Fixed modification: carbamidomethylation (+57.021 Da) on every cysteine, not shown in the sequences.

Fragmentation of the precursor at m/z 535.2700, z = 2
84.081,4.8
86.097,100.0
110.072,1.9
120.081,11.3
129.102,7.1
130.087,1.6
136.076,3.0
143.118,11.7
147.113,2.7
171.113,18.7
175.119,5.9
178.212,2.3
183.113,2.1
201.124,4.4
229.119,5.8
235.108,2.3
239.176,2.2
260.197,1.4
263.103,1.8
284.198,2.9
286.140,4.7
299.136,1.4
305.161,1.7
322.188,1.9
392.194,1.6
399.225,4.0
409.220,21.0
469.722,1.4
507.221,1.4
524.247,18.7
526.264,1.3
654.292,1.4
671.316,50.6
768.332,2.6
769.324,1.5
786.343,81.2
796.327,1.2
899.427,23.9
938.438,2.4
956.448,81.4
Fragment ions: 147.113: y1 +K, 260.197: y2 +L, 786.343: y6, 899.427: y7 +L, 956.448: y8 +G, 171.113: b2 +IG, 284.198: b3 +L, 129.102: y1-H2O, 130.087: y1-NH3, 768.332: y6-H2O, 769.324: y6-NH3, 938.438: y8-H2O, 469.722: y8-H2O++, 143.118: a2, 526.264: prec-H2O++, 84.081: Imm-K-NH3, 86.097: Imm-L/I
First choice: IGLS(+79.97)EMVLK, 99%
PTMs: phosphorylation on S4; Chemical formula: C44H81N10O16PS; Mass error: -3.4 ppm; Explained intensity: 69%; Bonds covered: 5 of 8; Measured neutral mass: 1068.525 Da; Residues whose order the peaks leave open: S4-V7

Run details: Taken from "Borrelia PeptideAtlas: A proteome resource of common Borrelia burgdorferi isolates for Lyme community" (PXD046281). organism=Borreliella burgdorferi. Recorded for this sample: run type: fraction series; strain: B31-5A4; extract: total proteome, high pH reversed-phase fractionation; fraction: fraction 4.